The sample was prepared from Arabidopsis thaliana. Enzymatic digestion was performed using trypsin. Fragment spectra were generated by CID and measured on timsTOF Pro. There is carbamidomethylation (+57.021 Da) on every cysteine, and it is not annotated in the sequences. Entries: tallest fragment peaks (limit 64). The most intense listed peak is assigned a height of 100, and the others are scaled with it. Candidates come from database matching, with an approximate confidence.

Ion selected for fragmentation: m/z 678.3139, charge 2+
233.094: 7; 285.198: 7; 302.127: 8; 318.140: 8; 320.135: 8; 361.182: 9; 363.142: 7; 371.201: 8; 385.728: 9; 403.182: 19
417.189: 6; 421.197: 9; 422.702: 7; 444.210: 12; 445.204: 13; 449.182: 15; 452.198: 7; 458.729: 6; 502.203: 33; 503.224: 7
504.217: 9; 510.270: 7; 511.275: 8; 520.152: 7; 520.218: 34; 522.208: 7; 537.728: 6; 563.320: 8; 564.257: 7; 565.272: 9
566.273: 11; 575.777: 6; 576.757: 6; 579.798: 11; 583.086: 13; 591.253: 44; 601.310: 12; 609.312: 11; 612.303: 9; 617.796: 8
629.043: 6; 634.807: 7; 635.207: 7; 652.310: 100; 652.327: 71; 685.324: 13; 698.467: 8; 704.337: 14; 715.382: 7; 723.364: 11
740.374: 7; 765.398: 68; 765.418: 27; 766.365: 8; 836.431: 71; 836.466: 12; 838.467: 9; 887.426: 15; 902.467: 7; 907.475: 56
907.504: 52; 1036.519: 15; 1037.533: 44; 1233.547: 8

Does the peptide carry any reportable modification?
Nope.

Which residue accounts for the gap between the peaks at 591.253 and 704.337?
Gap 113.084: leucine or isoleucine (L/I), residue mass 113.084.

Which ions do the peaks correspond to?
y5 652.310
y6 765.398
y7 836.431
y8 907.475
y9 1036.519
y11^2 634.807
b3 320.135
b5 520.218
b6 591.253
b7 704.337
y10-17^2 575.777
b5-18 502.203

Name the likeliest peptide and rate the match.
STMEAAISEFNR
Est. probability: 0.99

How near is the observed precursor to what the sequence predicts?
-4.0 ppm, based on a calculated m/z of 678.3166.

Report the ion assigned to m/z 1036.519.
m/z 1036.519 corresponds to y9, i.e. the last 9 residues (EAAISEFNR), charge 1+.

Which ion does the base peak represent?
Peak at m/z 652.310, assigned y5: the last 5 residues (SEFNR), charge 1+.

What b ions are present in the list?
b3, b5, b6 and b7.